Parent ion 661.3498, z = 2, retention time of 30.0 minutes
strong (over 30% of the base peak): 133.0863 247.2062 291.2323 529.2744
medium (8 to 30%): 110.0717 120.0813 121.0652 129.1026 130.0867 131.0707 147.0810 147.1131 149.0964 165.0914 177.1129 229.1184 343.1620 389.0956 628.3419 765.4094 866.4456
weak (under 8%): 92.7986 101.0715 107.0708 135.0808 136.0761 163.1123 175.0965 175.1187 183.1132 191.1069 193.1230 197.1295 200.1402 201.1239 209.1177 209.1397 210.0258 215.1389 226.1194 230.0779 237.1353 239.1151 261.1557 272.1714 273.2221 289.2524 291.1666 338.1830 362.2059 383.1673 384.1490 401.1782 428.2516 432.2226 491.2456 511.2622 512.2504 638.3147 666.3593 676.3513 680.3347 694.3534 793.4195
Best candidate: LDNITHVPGGGNK
Reliability: 0.99
Mods: none | Monoisotopic mass: 1320.6786 Da | Explained intensity: 34% | Organism: Homo sapiens | Neutral mass: 1320.685 Da | Termini: one end was not made by the enzyme | Order taken from the database: L1-D2, T5-H6
Ion assignments:
110.0717 imm. H
129.1026 y1-H2O
130.0867 y1-NH3
147.1131 y1
201.1239 a2
229.1184 b2
261.1557 y2
338.1830 internal-THV
343.1620 b3
383.1673 internal-PGGGN
432.2226 y5
512.2504 y6-NH3
529.2744 y6
628.3419 y7
666.3593 a6
694.3534 b6
793.4195 b7
866.4456 y9

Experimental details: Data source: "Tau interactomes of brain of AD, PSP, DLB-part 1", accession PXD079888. Material from Homo sapiens was analysed. Recorded for this sample: material: postmortem brain; clinical group: dementia with Lewy bodies; treatment: pull-down with T18 anti-misfolded tau antibody. Digestion protease: trypsin. Instrument: Q Exactive (fragmentation by HCD).